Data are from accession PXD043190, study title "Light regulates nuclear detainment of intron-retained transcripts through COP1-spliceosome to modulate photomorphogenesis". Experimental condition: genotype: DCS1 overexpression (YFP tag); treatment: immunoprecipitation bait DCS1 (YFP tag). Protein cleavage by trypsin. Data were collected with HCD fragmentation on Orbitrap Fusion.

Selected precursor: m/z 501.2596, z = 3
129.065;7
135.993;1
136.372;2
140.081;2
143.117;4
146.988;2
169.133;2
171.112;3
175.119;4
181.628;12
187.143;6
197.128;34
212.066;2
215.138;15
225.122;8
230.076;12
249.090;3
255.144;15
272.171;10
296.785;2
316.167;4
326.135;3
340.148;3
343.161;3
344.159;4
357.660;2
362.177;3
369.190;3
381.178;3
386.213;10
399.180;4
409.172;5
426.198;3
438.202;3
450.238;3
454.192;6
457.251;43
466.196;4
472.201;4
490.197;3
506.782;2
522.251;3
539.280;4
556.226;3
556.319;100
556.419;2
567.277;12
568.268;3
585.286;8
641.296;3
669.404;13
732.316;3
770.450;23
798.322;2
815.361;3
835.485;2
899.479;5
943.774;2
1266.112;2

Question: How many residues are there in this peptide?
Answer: It contains 13 residues.

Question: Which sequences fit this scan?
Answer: EIDNLM[+15.9949]TIVANPR
Match probability: 99%
Other candidates: -

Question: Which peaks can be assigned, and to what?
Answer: int(VA-CO) (143.117), int(VA) (171.112), y1+ (175.119), a2+ (215.138), b2-H2O+ (225.122), int(DN) (230.076), int(M[+15.9949]T) (249.090), y2-NH3+ (255.144), y2+ (272.171), b3-H2O+ (340.148), int(IDN) (343.161), y3-NH3+ (369.190), y3+ (386.213), y8-H2O++ (450.238), b4-H2O+ (454.192), y4+ (457.251), b4+ (472.201), int(DNLM[+15.9949]) (490.197), y9-H2O++ (506.782), y5+ (556.319), b5-H2O+ (567.277), b5+ (585.286), y6+ (669.404), b6+ (732.316), y7+ (770.450), b7-H2O+ (815.361), y8-H2O+ (899.479)